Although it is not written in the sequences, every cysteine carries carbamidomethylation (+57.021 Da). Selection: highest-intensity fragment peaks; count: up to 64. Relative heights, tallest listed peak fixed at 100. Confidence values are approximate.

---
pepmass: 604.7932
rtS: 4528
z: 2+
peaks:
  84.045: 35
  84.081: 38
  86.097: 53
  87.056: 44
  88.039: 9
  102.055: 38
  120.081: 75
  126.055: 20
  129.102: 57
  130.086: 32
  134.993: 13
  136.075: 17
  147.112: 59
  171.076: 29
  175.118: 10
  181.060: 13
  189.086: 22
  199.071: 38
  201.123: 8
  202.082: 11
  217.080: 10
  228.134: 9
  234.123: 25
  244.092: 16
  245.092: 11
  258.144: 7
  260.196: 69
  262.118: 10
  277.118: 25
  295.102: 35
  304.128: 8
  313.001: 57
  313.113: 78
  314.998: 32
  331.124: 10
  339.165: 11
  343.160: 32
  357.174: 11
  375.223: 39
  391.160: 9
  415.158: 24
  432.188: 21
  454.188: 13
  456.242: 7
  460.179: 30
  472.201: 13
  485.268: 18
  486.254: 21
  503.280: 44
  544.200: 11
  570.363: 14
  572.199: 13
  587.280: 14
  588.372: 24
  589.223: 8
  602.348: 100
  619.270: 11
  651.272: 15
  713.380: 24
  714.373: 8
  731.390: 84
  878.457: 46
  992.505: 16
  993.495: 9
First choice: ESNFEVQDIK (prob. 99%)
Mods: none | Share of listed intensity explained: 75% | Bonds covered: 8 of 9 | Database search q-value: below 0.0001 | Stretches of unproven order: E1-S2
Peaks accounted for: 84.045 is imm E-H2O; 84.081 is imm K-NH3; 86.097 is imm L/I; 87.056 is imm N; 88.039 is imm D; 102.055 is a1; 120.081 is imm F; 129.102 is y1-H2O; 130.086 is y1-NH3; 147.112 is y1; 189.086 is a2; 199.071 is b2-H2O; 202.082 is int. SN; 217.080 is b2; 228.134 is int. VQ; 234.123 is int. NF-CO; 244.092 is int. QD; 260.196 is y2; 262.118 is int. NF; 277.118 is int. FE; 313.113 is b3-H2O; 331.124 is b3; 339.165 is int. EVQ-H2O; 343.160 is int. VQD; 357.174 is int. EVQ; 375.223 is y3; 391.160 is int. NFE; 456.242 is int. VQDI; 460.179 is b4-H2O; 472.201 is int. EVQD; 485.268 is y4-H2O; 486.254 is y4-NH3; 503.280 is y4; 589.223 is b5-H2O; 602.348 is y5; 713.380 is y6-H2O; 731.390 is y6; 878.457 is y7; 992.505 is y8

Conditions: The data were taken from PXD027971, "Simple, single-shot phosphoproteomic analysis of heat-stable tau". Species listed for the study: Macaca mulatta and Rattus norvegicus. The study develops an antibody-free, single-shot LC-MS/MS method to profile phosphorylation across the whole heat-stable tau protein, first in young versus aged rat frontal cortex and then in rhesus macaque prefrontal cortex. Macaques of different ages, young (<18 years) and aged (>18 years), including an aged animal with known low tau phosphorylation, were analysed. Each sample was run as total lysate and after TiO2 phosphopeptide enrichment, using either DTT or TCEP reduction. Sample conditions: material: dorsolateral prefrontal cortex; time: 19.5 years of age; age group: aged, low tau phosphorylation; extract: heat-stable fraction, total lysate (unenriched). Proteolytic enzyme: trypsin. Acquired on Q Exactive.